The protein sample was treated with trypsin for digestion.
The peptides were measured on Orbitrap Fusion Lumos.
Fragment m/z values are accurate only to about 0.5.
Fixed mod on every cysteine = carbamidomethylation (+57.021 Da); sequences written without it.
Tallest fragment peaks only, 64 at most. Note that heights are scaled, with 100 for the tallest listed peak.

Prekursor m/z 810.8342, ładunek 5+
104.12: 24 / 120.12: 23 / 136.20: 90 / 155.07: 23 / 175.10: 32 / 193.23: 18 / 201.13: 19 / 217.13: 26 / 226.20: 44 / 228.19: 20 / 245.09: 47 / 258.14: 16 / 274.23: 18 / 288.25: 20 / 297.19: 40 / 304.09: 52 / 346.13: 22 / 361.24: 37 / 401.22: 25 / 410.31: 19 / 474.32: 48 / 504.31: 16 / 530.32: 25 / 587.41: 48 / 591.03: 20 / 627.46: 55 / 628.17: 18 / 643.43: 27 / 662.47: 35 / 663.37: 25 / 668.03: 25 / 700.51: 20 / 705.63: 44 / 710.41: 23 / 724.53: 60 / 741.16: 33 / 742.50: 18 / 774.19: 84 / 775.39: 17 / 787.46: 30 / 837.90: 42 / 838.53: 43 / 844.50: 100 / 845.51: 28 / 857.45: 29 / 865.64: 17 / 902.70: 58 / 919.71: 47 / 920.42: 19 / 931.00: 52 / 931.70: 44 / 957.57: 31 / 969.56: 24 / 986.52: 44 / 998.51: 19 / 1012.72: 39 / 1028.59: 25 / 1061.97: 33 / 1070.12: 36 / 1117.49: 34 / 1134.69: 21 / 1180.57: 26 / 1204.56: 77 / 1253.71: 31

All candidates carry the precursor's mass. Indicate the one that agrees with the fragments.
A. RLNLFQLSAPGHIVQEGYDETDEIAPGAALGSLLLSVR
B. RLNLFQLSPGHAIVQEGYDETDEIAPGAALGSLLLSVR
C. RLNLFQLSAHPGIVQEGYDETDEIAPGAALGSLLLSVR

Candidate C. Tally of matched b and y ions: 23 for A, 23 for B and 25 for C.

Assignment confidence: 99%
Peak annotations: 175.10 (y1 +R), 274.23 (y2 +V), 361.24 (y3 +S), 474.32 (y4 +L), 587.41 (y5 +L), 700.51 (y6 +L), 787.46 (y7 +S), 844.50 (y8 +G), 957.57 (y9 +L), 1028.59 (y10 +A), 1253.71 (y13 +PGA), 1180.57 (b10), 591.03 (b10++), 668.03 (b12++ +PG), 724.53 (b13++ +I), 774.19 (b14++ +V), 837.90 (b15++ +Q), 902.70 (b16++ +E), 931.00 (b17++ +G), 1012.72 (b18++ +Y), 1070.12 (b19++ +D), 1134.69 (b20++ +E), 857.45 (a7), 627.46 (y13++ or b5-NH3), 120.12 (imm(F)), 136.20 (imm(Y)), 845.51 (y8 13C)